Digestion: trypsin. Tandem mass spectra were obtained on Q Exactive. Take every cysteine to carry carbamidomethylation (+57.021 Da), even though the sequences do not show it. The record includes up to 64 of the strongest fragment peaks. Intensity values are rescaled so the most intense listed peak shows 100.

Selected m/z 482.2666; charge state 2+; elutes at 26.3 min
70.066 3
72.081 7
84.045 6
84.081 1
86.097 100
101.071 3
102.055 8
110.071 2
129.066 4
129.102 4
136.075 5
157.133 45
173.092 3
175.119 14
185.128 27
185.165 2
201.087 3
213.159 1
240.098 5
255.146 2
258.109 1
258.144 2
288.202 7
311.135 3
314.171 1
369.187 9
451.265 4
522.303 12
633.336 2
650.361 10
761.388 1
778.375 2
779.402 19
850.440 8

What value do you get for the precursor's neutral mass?
In daltons, 962.519, from (m/z − 1.00728) × 2.

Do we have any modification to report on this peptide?
No, none.

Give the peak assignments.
{"86.097": "imm L/I", "157.133": "a2", "185.128": "b2", "779.402": "y6", "175.119": "y1", "522.303": "y4", "650.361": "y5", "850.440": "y7", "102.055": "imm E", "288.202": "y2", "84.045": "imm E-H2O", "240.098": "internal-EQ-H2O", "136.075": "imm Y", "451.265": "y3", "201.087": "internal-AE", "101.071": "imm Q", "173.092": "internal-AE-CO", "633.336": "y5-NH3", "258.109": "internal-EQ", "761.388": "y6-H2O", "314.171": "b3"}

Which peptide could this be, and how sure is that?
  LAEQAYIR, probability 99%

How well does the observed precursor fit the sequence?
By calculation the m/z is 482.2665, which means an error of +0.1 ppm.

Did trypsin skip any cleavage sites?
None present.